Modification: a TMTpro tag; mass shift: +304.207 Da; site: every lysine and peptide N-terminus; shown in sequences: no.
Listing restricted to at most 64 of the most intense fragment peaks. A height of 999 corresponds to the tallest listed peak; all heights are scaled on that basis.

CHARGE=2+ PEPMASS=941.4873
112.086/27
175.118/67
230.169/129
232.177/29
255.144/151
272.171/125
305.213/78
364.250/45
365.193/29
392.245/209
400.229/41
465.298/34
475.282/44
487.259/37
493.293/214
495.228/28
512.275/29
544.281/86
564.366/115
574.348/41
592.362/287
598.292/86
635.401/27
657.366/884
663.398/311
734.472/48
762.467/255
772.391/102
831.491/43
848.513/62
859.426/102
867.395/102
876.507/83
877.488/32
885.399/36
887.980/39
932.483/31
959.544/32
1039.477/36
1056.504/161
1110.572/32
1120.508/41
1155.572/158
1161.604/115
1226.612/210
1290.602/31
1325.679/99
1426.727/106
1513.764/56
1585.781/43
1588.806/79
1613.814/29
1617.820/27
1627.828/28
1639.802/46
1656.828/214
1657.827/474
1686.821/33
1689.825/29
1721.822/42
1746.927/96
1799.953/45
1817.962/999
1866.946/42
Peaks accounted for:
175.118,y1
272.171,y2
400.229,y3
487.259,y4
544.281,y5
657.366,y6
772.391,y7
859.426,y8
1120.508,y10
1290.602,y12
392.245,b1
493.293,b2
592.362,b3
663.398,b4
762.467,b5
876.507,b6
1110.572,b8
255.144,y2-NH3
1056.504,y10-CH4SO
1155.572,y11-CH4SO
1226.612,y12-CH4SO
1325.679,y13-CH4SO
1426.727,y14-CH4SO
475.282,b2-H2O
574.348,b3-H2O
959.544,b7-CH4SO
1161.604,b9-CH4SO
1689.825,b14-H2O
364.250,a1
465.298,a2
564.366,a3
635.401,a4
734.472,a5
848.513,a6
932.483,precursor-H2O++
112.086,immonium R-NH3
305.213,tag ion
Interpretation: STVAVNM[Oxidation]SDLGSQPR
Estimated probability: 99%
Also possible: none in contention
PTMs: oxidation on M7 | Calculated mass: 1880.9587 Da | Precursor error: +0.7 ppm | Explained intensity: 61% | Cleavages seen: 14 of 14 | Protein match: Inositol 1,4,5-trisphosphate-gated calcium channel ITPR3 (Itpr3, P70227) | Residues: 1802-1816 | Observed mass: 1880.960 Da | Order not shown by the fragments: none

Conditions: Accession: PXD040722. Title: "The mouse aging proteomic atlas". Biological source: Mus musculus. Sample details: strain: C57BL/6J; genotype: wild type; mixed in run: ages 6, 15, 24 and 30 months. The peptides result from digestion with trypsin. Note that the instrument was Orbitrap Fusion Lumos.